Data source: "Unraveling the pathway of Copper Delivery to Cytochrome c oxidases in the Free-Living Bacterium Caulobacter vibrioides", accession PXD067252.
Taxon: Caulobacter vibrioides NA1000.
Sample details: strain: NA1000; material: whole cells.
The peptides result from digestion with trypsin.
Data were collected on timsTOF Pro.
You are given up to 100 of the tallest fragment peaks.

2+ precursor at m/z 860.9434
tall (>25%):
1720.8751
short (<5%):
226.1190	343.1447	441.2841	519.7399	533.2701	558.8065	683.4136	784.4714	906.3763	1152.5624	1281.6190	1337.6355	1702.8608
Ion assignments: 683.4136 is b7; 1337.6355 is y11; 533.2701 is y4-NH3; 784.4714 is b8; 441.2841 is b5; 519.7399 is y8++
Candidate: KLAAGEITEEEFIDR
Estimated probability: 0.90
Mods: none | Monoisotopic mass: 1719.8679 Da | Mass error: +2.5 ppm | Intensity explained: 8% | Backbone bonds with an ion: 4 of 14 | Protein: D-xylonate dehydratase (xylD, Q9A9Z2) | Species: Caulobacter vibrioides | Measured neutral mass: 1719.872 Da | Residues whose order the peaks leave open: K1-A4, E6-I7, E9-R15